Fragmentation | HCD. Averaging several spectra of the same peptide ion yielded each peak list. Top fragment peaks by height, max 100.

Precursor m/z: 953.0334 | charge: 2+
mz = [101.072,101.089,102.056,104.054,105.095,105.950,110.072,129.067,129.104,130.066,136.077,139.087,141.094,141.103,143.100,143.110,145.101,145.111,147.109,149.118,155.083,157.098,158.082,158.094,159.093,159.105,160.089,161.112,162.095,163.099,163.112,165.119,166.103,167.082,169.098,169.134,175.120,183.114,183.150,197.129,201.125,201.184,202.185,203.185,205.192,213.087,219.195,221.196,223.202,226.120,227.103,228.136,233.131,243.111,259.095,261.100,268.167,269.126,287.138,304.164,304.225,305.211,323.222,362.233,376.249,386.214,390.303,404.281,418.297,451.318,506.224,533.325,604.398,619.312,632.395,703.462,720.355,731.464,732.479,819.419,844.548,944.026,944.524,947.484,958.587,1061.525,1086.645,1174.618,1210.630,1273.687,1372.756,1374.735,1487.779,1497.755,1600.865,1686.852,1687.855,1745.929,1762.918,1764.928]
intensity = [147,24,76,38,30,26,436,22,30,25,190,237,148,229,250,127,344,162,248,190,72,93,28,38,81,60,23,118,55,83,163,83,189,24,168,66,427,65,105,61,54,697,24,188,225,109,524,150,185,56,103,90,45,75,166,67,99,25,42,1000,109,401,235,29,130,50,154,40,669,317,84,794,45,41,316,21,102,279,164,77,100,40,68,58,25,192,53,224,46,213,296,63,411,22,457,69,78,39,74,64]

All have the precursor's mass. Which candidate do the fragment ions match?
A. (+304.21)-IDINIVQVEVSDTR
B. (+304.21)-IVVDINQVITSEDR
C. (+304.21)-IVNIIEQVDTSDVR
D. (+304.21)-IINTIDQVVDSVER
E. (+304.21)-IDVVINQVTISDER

E, (+304.21)-IDVVINQVTISDER. b and y ion matches: 5 for A, 13 for B, 3 for C, 5 for D and 19 for E.

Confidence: 99%
Explained peaks: 175.120 y1, 304.164 y2, 506.224 y4, 619.312 y5, 720.355 y6, 819.419 y7, 947.484 y8, 1061.525 y9, 1174.618 y10, 1273.687 y11, 1372.756 y12, 1487.779 y13, 418.297 b1, 533.325 b2, 632.395 b3, 731.464 b4, 844.548 b5, 958.587 b6, 1086.645 b7, 158.094 y1-NH3, 287.138 y2-NH3, 390.303 a1, 604.398 a3, 703.462 a4, 944.026 precursor-H2O++, 944.524 precursor-NH3++, 101.072 Q immonium, 102.056 E immonium, 305.211 whole tag, 732.479 b4 13C